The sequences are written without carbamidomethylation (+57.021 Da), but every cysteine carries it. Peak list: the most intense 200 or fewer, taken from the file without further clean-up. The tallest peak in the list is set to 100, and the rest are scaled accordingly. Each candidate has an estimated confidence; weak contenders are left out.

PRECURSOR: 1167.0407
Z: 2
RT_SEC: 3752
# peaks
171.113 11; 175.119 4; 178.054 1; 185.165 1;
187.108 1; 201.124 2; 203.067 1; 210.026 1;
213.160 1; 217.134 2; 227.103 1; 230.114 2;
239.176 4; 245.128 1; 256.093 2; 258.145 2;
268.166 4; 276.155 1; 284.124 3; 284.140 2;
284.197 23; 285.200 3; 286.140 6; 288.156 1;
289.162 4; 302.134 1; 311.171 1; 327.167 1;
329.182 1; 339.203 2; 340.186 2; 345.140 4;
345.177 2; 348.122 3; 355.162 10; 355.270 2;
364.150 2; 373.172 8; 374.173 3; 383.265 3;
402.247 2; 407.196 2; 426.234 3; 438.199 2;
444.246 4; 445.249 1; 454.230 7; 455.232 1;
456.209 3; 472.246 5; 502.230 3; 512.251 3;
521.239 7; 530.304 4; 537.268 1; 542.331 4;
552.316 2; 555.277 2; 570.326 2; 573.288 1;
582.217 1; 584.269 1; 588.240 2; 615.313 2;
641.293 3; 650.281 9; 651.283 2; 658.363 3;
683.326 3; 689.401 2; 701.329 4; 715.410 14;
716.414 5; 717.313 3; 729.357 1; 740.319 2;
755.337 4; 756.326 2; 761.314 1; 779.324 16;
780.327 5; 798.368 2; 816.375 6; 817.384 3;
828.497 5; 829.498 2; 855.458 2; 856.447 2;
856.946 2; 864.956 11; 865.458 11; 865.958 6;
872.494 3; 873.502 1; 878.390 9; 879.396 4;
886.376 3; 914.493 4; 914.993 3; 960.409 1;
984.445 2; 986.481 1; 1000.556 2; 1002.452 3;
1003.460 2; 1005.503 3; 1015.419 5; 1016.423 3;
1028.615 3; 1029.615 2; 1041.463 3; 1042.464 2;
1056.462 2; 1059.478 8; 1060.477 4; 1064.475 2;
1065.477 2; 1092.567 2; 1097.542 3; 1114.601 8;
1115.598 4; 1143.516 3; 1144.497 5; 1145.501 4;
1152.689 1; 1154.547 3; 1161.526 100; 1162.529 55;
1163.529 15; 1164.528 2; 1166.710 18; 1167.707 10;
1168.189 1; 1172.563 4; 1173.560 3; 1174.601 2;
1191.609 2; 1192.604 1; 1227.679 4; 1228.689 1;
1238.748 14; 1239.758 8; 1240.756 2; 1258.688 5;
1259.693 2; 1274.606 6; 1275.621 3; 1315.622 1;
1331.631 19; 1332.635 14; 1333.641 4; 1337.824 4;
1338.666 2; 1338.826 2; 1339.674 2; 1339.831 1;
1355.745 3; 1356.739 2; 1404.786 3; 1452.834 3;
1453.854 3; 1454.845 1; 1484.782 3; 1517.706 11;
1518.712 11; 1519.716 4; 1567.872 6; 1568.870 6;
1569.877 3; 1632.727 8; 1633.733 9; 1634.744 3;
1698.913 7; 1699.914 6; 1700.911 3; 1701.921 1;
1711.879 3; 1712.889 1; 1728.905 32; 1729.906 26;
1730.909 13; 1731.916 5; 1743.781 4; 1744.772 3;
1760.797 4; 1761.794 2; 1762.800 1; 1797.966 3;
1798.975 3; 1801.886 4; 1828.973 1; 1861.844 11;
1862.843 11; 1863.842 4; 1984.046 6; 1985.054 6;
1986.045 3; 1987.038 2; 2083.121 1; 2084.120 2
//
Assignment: VADSVTQDWGIPWVEENMEK (very strong)
Molecular formula: C103H153N25O35S; Calculated mass: 2332.0682 Da; Precursor mass error: -0.6 ppm; Explained intensity: 51%; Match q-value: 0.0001; Source protein: Uncharacterized protein (sll7090, Q6ZEA8)
Peak identities:
ion	m/z
y2	276.155
y3	407.196
y4	521.239
y5	650.281
y6	779.324
y7	878.390
y8	1064.475
y9	1161.526
y10	1274.606
y11	1331.631
y12	1517.706
y13	1632.727
y14	1760.797
y15	1861.844
b2	171.113
b3	286.140
b4	373.172
b6	573.288
b8	816.375
b9	1002.452
b10	1059.478
b11	1172.563
y6-H2O	761.314
y9-H2O	1143.516
y9-NH3	1144.497
y14-NH3	1743.781
b4-H2O	355.162
b5-H2O	454.230
b6-H2O	555.277
b8-H2O	798.368
b9-H2O	984.445
b10-H2O	1041.463
b11-H2O	1154.547
a3	258.145
a4	345.177
internal SV	187.108
internal VT	201.124
internal DS	203.067
internal TQ	230.114
internal GIP	268.166
internal DSV-H2O	284.124
internal PW	284.140
internal SVT	288.156
internal DSV	302.134
internal VTQ-H2O	311.171
internal VTQ	329.182
internal TQD	345.140
internal PWVE	512.251
internal PWVEE	641.293
internal PWVEEN	755.337
b4 iso1	374.173
b5-H2O iso1	455.232
y5 iso1	651.283
y6 iso1	780.327
b8 iso1	817.384
y7 iso1	879.396
b9 iso1	1003.460
b10-H2O iso1	1042.464
b10 iso1	1060.477
y8 iso1	1065.477
y9-NH3 iso1	1145.501
y9 iso1	1162.529
y9 iso2	1163.529
y9 iso3	1164.528
b11 iso1	1173.560
y11 iso1	1332.635
y11 iso2	1333.641
y12 iso1	1518.712
y12 iso2	1519.716
y13 iso1	1633.733
y13 iso2	1634.744
y14-NH3 iso1	1744.772
y14 iso1	1761.794
y14 iso2	1762.800
y15 iso1	1862.843
y15 iso2	1863.842

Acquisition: Sample species: Synechocystis sp. PCC 6803 substr. GT-I. Experimental condition: strain: PCC 6803 substrain GT-I; material: cells; medium: BG-11; setting: turbidostat photobioreactor, artificial day-night light regime, 7% CO2. Proteolysis: trypsin. Instrument: Q Exactive HF; fragmentation: HCD.